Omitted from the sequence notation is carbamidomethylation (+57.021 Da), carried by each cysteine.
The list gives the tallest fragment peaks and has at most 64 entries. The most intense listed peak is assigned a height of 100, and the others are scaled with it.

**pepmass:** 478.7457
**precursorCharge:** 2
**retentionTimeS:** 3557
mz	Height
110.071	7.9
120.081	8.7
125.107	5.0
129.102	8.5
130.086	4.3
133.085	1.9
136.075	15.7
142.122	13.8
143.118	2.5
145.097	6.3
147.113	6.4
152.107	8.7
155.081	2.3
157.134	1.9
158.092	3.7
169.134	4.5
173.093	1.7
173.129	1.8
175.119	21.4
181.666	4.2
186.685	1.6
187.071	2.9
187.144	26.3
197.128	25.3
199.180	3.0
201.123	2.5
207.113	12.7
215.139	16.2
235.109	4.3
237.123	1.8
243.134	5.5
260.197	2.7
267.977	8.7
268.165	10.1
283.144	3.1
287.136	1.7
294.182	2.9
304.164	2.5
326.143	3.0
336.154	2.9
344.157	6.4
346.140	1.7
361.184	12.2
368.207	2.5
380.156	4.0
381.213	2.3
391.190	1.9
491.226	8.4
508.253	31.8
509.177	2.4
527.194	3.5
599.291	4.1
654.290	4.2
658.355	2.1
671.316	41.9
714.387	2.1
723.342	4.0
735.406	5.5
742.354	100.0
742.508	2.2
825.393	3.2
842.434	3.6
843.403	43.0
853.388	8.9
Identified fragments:
- 175.12: y1 +R
- 304.16: y2 +E
- 361.18: y3 +G
- 508.25: y4 +F
- 671.32: y5 +Y
- 742.35: y6 +A
- 843.40: y7 +T
- 215.14: b2 +LT
- 158.09: y1-NH3
- 287.14: y2-NH3
- 344.16: y3-NH3
- 491.23: y4-NH3
- 654.29: y5-NH3
- 825.39: y7-H2O
- 197.13: b2-H2O
- 268.17: b3-H2O
- 187.14: a2
- 145.10: int TA-CO
- 155.08: int TA-H2O
- 173.09: int TA
- 187.07: int GE
- 207.11: int AY-CO
- 235.11: int AY
- 336.15: int TAY
- 120.08: Imm-F
- 136.08: Imm-Y
Possible identities:
1) LTAYFGER (prob. 0.99)
Molecular formula: C44H65N11O13
Theoretical neutral mass: 955.4763 Da
Share of listed intensity explained: 73%
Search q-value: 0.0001
Protein: DUF190 domain-containing protein (Rv3071, P95087)
Organism: Mycobacterium tuberculosis
Residues the ladder does not order: none

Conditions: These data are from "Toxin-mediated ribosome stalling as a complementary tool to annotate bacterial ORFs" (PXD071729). The specimen is from Mycobacterium tuberculosis H37Rv. The proteins were cleaved with trypsin. The spectra were recorded on Orbitrap Eclipse.